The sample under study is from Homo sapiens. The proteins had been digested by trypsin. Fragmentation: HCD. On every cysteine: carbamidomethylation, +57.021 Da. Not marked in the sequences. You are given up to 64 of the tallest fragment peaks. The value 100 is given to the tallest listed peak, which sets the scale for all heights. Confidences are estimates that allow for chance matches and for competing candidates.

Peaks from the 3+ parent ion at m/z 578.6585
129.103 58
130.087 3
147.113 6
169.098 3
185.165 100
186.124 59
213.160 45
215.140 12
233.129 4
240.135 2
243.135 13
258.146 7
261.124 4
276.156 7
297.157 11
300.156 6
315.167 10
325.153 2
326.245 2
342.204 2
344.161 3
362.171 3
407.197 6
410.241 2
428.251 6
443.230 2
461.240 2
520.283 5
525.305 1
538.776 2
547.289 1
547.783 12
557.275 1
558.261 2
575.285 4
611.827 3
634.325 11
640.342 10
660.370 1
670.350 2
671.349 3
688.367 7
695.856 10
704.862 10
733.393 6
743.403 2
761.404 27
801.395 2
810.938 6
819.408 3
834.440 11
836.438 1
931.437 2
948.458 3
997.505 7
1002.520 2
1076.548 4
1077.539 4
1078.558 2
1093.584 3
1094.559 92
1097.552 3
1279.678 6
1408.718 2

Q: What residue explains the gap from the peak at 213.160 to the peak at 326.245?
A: They sit 113.085 apart, and that matches leucine or isoleucine (L/I) (residue mass 113.084).

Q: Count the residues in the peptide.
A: Length: 15 residues.

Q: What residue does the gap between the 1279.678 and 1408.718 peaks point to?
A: For a gap of 129.040, the match is glutamate (E), with residue mass 129.043.

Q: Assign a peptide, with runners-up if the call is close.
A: IVIEGKPYTVNLMQ(deam)K (99%)

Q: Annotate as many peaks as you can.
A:
129.103	y1-H2O
130.087	y1-NH3
147.113	y1
185.165	a2
186.124	GK internal
213.160	b2
215.140	IE-CO internal
233.129	PY-CO internal
243.135	IE internal
258.146	y2-H2O
261.124	PY internal
276.156	y2
297.157	EGK-H2O internal
300.156	IEG internal
315.167	EGK internal
326.245	b3
342.204	VIE internal
344.161	PYT-H2O internal
362.171	PYT internal
407.197	y3
428.251	IEGK internal
461.240	PYTV internal
520.283	y4
538.776	y9-H2O++
547.783	y9++
575.285	PYTVN internal
611.827	y10++
634.325	y5
640.342	y11++
688.367	PYTVNL internal
695.856	y12-H2O++
704.862	y12++
733.393	y6
761.404	y13++
810.938	y14++
834.440	y7
997.505	y8
1076.548	y9-H2O
1077.539	y9-NH3
1094.559	y9
1279.678	y11
1408.718	y12